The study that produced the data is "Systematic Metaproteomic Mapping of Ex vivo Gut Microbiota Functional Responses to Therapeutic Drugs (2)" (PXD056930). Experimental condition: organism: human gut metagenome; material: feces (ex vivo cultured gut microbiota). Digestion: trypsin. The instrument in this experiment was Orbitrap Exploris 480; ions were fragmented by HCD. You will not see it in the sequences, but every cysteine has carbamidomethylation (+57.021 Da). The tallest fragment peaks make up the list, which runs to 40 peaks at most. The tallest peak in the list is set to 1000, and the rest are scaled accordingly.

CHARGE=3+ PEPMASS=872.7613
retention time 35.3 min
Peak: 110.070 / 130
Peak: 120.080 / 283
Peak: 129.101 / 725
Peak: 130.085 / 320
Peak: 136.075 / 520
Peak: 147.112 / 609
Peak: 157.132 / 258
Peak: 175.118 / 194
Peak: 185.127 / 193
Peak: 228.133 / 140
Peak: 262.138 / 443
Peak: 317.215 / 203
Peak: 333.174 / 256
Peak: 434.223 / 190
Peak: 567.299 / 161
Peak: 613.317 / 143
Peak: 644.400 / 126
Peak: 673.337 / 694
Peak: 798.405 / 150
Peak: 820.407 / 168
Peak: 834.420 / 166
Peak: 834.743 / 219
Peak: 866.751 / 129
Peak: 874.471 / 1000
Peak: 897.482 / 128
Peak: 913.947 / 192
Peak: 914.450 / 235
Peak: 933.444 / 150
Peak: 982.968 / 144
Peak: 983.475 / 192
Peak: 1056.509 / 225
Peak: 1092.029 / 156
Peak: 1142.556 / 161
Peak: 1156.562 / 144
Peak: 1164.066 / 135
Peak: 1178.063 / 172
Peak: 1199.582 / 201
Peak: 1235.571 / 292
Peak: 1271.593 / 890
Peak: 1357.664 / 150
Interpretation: DREGIVQVVCDPDRPEVFATADK (high, 99%)
Mods: only the fixed ones | Monoisotopic mass: 2615.2650 Da | Intensity explained: 66% | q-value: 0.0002 | Residues whose order the peaks leave open: R2-Q7, V9-C10, P12-D13, P15-E16
Matched peaks:
Peak: 110.070 / 130 "unassigned"
Peak: 120.080 / 283 "imm F"
Peak: 129.101 / 725 "y1-H2O"
Peak: 130.085 / 320 "y1-NH3"
Peak: 136.075 / 520 "unassigned"
Peak: 147.112 / 609 "y1"
Peak: 157.132 / 258 "unassigned"
Peak: 175.118 / 194 "unassigned"
Peak: 185.127 / 193 "unassigned"
Peak: 228.133 / 140 "int. VQ"
Peak: 262.138 / 443 "y2"
Peak: 317.215 / 203 "unassigned"
Peak: 333.174 / 256 "y3"
Peak: 434.223 / 190 "y4"
Peak: 567.299 / 161 "y10++"
Peak: 613.317 / 143 "unassigned"
Peak: 644.400 / 126 "unassigned"
Peak: 673.337 / 694 "y12++"
Peak: 798.405 / 150 "b7"
Peak: 820.407 / 168 "b14++"
Peak: 834.420 / 166 "y22+++"
Peak: 834.743 / 219 "unassigned"
Peak: 866.751 / 129 "precursor-H2O+++"
Peak: 874.471 / 1000 "unassigned"
Peak: 897.482 / 128 "b8"
Peak: 913.947 / 192 "unassigned"
Peak: 914.450 / 235 "unassigned"
Peak: 933.444 / 150 "b16++"
Peak: 982.968 / 144 "b17++"
Peak: 983.475 / 192 "b17++ isotope"
Peak: 1056.509 / 225 "b18++"
Peak: 1092.029 / 156 "b19++"
Peak: 1142.556 / 161 "b20++"
Peak: 1156.562 / 144 "b10"
Peak: 1164.066 / 135 "y21-H2O++"
Peak: 1178.063 / 172 "b21++"
Peak: 1199.582 / 201 "unassigned"
Peak: 1235.571 / 292 "b22++"
Peak: 1271.593 / 890 "b11"
Peak: 1357.664 / 150 "unassigned"